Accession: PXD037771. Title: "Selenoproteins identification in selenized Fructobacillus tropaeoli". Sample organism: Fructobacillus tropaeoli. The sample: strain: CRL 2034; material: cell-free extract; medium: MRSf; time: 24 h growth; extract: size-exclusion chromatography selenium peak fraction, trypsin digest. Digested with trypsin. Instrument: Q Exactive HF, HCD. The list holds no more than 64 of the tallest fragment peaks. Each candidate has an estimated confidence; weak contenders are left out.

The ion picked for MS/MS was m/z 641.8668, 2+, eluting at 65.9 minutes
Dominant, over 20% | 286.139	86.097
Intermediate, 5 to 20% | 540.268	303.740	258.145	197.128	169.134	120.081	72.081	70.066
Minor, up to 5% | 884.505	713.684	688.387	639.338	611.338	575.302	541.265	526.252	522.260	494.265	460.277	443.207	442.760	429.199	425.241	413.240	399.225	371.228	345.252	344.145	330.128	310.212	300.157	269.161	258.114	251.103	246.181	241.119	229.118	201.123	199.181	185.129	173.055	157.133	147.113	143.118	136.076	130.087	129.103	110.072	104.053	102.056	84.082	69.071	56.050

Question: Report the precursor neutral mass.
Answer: Take the m/z, subtract 1.00728, multiply what remains by 2, and you get 1281.719 Da.

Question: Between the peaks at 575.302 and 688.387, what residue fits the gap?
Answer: The gap equals 113.085 and corresponds to leucine or isoleucine (L/I), which has a residue mass of 113.084.

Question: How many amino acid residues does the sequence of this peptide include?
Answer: It contains 12 residues.

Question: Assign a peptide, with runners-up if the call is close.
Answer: {"DGLIPVIDDVVK": "99%"}

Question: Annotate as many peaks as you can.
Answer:
ion	m/z
y1 +K	147.113
y2 +V	246.181
y3 +V	345.252
y4 +D	460.277
y5 +D	575.302
y6 +I	688.387
y8 +PV	884.505
y8(2+)	442.760
b2 +DG	173.055
b3 +L	286.139
b4 +I	399.225
y1-H2O	129.103
y1-NH3	130.087
a3	258.145
a4	371.228
internal-PV-CO	169.134
internal-PV	197.128
internal-ID-CO	201.123
internal-ID	229.118
internal-IPV	310.212
internal-DDV	330.128
internal-IDD	344.145
internal-PVID	425.241
internal-DDVV	429.199
internal-PVIDD	540.268
internal-PVIDDV	639.338
P immonium	70.066
V immonium	72.081
K-NH3 immonium	84.082
L/I immonium	86.097

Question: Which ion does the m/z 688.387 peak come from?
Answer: m/z 688.387 represents y6, namely the last 6 residues (IDDVVK), charge 1+.

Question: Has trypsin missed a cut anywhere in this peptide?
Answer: No missed cleavages.

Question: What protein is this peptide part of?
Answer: Ribosome maturation factor RimM (rimM, A0A3F3H6E1), residues 142 to 153.